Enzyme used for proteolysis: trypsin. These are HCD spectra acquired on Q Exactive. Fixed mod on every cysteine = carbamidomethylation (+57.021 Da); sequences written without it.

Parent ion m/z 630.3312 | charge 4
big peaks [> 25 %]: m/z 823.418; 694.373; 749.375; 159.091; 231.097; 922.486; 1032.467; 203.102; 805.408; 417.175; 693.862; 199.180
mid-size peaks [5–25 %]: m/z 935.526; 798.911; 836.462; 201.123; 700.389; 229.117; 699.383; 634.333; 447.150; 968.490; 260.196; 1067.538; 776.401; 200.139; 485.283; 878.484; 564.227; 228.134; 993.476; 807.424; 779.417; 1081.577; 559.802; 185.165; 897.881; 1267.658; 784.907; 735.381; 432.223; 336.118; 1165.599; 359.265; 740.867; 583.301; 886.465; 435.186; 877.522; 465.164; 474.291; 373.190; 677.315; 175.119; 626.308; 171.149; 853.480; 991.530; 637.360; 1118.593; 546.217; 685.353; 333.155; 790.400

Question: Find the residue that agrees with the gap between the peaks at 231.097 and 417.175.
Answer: Gap of 186.078 observed, consistent with residue mass 186.079 for tryptophan (W).

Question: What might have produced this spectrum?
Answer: TEWLDGKHVVFGQVVEGYDVIK, probability 99%

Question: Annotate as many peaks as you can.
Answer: 260.196 y2, 359.265 y3, 474.291 y4, 637.360 y5, 694.373 y6, 823.418 y7, 922.486 y8, 231.097 b2, 417.175 b3, 1165.599 b10, 583.301 b10^2, 685.353 b12^2, 749.375 b13^2, 798.911 b14^2, 805.408 y7-18, 740.867 b13-17^2, 790.400 b14-17^2, 203.102 a2, 200.139 internal-QV-28, 201.123 internal-LD-28, 228.134 internal-QV, 229.117 internal-LD, 333.155 internal-FGQ, 336.118 internal-GYD, 432.223 internal-VFGQ, 435.186 internal-GYDV, 159.091 imm W

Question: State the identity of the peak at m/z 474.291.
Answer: The m/z 474.291 peak is y4, meaning the last 4 residues (DVIK), charge 1+.

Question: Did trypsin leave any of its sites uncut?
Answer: Yes; the enzyme missed 1, after K7.